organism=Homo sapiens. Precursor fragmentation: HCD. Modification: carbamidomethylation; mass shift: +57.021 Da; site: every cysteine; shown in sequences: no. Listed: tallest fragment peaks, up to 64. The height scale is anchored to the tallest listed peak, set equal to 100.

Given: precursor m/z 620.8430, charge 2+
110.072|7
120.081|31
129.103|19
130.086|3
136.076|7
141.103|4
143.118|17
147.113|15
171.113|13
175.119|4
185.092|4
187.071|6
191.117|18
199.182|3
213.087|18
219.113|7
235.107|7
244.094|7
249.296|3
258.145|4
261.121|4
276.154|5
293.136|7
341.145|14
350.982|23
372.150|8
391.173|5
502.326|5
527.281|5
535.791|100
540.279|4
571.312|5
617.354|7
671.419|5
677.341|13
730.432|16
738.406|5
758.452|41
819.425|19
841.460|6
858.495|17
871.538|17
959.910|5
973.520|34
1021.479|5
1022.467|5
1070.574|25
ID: VAPDQLDLLEK [0.99]
Modifications: none; Chemical formula: C55H93N13O19; Calculated mass: 1239.6711 Da; Precursor error: +0.3 ppm; Taxon: Homo sapiens; Order not shown by the fragments: none
Marked peaks: y1 +K 147.11, y2 +E 276.15, y4 +LL 502.33, y5 +D 617.35, y6 +L 730.43, y7 +Q 858.50, y8 +D 973.52, y9 +P 1070.57, y9^2+ 535.79, y10^2+ +A 571.31, b2 +VA 171.11, y1-H2O 129.10, y1-NH3 130.09, y2-H2O 258.15, y7-NH3 841.46, y9-NH3^2+ 527.28, a2 143.12, int PD-CO 185.09, int PD 213.09, int DQ 244.09, int PDQ 341.15